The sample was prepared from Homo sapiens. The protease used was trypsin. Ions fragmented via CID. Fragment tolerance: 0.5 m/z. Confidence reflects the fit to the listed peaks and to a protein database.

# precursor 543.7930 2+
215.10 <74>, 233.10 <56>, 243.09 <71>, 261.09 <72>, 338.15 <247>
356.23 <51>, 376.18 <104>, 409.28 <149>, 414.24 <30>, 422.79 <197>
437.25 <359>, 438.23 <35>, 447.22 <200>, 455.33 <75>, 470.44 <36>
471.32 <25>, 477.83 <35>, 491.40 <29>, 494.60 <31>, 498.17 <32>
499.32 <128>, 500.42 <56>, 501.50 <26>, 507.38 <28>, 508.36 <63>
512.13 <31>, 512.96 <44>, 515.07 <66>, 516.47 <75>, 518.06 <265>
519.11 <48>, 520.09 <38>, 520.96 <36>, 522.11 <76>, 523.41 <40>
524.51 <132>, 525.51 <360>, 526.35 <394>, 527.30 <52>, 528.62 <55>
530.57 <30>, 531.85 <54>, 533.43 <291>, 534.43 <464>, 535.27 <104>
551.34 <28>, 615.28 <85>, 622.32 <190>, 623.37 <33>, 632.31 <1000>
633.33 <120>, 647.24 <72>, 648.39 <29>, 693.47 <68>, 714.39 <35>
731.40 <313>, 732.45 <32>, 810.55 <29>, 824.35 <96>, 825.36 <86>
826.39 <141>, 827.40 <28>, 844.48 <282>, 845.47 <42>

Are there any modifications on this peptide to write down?
No, nothing to report.

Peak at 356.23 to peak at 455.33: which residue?
Gap of 99.10 observed, consistent with residue mass 99.07 for valine (V).

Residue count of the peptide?
Residues: 10.

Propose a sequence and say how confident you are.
{"EILVNAADNK": "99%"}

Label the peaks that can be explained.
{"a2": 215.10, "y2": 261.09, "b3-18": 338.15, "b3": 356.23, "y3": 376.18, "y8^2+": 422.79, "b4-18": 437.25, "b4-18 isotope": 438.23, "y4": 447.22, "b4": 455.33, "prec-18^2+": 534.43, "b5-18": 551.34, "y6-17": 615.28, "b6-18": 622.32, "y6": 632.31, "y6 isotope": 633.33, "b7-18": 693.47, "y7-17": 714.39, "y7": 731.40, "y7 isotope": 732.45, "b8": 826.39, "y8": 844.48, "y8 isotope": 845.47}

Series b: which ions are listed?
b3, b4 and b8.

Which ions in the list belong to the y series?
y2, y3, y4, y6, y7 and y8.

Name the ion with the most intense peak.
The ion observed at m/z 632.31 is y6. It represents the last 6 residues (NAADNK), charge 1+.

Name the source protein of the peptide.
DNA topoisomerase 2-alpha (TOP2A, P11388), residues 87 to 96 (other genes whose proteins hold it: 1).